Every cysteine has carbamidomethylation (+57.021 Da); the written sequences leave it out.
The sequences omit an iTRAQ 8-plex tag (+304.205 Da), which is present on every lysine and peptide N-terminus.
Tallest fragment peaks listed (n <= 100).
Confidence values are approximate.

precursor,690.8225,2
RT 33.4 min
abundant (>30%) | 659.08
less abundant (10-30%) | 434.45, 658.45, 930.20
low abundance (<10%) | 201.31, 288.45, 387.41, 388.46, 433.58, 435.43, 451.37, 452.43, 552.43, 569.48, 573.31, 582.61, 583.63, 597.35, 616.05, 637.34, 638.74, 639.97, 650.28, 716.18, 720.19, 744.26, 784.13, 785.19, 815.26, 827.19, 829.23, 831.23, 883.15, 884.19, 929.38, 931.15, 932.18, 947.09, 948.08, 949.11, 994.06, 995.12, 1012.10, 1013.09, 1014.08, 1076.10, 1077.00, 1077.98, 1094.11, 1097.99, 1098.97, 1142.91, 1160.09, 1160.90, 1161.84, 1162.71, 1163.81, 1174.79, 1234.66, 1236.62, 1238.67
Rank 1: EYFADM[Oxidation]ER (prob. 0.99)
PTMs: oxidation on M6
Precursor error: -2.2 ppm
Share of listed intensity explained: 16%
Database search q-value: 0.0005
Precursor neutral mass: 1379.630 Da
Order not shown by the fragments: A4-R8
Ions assigned:
784.13: y6
947.09: y7 +Y
434.45: b1 +E
597.35: b2 +Y
744.26: b3 +F
930.20: b5 or y7-NH3
435.43: b1 isotope
785.19: y6 isotope
948.08: y7 isotope

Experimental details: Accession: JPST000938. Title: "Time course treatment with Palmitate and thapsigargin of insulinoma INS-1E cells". Taxonomy: Rattus rattus. Protein digestion was performed with trypsin. Fragmentation: CID; instrument: LTQ Orbitrap Velos. Fragment masses are of low resolution, good to about 0.5 m/z.